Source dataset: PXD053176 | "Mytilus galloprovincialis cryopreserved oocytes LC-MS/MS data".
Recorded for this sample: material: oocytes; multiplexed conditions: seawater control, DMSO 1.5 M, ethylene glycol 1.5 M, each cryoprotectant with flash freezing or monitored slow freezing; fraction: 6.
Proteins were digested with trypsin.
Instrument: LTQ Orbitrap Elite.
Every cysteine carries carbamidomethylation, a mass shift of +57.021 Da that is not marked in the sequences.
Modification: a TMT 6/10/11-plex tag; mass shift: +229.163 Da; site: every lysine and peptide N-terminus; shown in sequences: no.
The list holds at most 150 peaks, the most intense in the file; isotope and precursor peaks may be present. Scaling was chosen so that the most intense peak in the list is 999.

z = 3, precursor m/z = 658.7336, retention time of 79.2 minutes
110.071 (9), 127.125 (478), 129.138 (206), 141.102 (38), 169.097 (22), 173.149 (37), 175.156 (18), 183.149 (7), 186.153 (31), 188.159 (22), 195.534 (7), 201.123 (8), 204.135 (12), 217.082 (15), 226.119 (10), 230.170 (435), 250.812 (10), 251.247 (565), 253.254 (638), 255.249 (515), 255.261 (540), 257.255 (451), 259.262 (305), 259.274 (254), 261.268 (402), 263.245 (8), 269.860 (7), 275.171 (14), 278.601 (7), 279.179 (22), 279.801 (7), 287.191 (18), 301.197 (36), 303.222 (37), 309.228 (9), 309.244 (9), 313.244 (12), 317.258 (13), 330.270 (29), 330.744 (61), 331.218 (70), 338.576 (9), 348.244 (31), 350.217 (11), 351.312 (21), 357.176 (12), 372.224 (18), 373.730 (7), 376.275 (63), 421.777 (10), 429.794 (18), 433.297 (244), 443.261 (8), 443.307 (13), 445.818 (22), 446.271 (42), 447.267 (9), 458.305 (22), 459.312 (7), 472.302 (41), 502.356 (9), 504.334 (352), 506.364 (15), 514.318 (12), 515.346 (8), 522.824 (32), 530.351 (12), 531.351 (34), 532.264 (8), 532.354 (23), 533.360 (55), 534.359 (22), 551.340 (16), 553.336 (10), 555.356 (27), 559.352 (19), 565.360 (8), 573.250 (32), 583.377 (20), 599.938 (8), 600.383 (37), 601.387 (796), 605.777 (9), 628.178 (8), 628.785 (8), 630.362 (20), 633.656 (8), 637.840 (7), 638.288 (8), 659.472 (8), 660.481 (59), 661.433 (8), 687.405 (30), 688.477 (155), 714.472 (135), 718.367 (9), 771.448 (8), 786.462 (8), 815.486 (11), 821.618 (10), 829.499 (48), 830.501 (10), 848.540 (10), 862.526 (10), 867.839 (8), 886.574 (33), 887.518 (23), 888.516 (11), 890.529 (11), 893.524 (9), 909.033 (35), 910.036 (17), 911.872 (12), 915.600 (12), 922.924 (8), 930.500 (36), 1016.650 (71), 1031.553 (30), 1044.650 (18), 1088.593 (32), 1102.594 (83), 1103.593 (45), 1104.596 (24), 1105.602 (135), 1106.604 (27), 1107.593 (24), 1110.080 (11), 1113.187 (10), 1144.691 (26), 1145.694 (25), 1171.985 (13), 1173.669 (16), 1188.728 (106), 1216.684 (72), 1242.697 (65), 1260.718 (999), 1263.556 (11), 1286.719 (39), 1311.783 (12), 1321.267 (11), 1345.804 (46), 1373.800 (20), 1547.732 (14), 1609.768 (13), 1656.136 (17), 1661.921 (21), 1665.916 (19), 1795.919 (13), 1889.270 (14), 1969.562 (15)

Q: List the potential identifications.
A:
- TKPTGTTDLPAGK: 0.99

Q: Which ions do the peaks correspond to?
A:
tag reporter: 127.125
tag reporter: 129.138
int PAG: 226.119
intact tag: 230.170
y4 2+: 301.197
a1: 303.222
b1: 331.218
int PTGT: 357.176
y1: 376.275
y2: 433.297
b5 2+: 472.302
y3: 504.334
b6-NH3 2+: 514.318
b6 2+: 522.824
int PTGTTD: 573.250
y4-H2O: 583.377
y4: 601.387
a2: 660.481
b9 2+: 687.405
b2: 688.477
y5: 714.472
b11 2+: 771.448
y6: 829.499
y6 isotope: 830.501
b4: 886.574
a6: 1016.650
b6: 1044.650
b8: 1260.718
y11: 1286.719
a9: 1345.804
b9: 1373.800

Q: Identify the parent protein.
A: Translocon-associated protein subunit alpha (MGAL_10B037902, A0A8B6FPZ2), residues 93 to 105.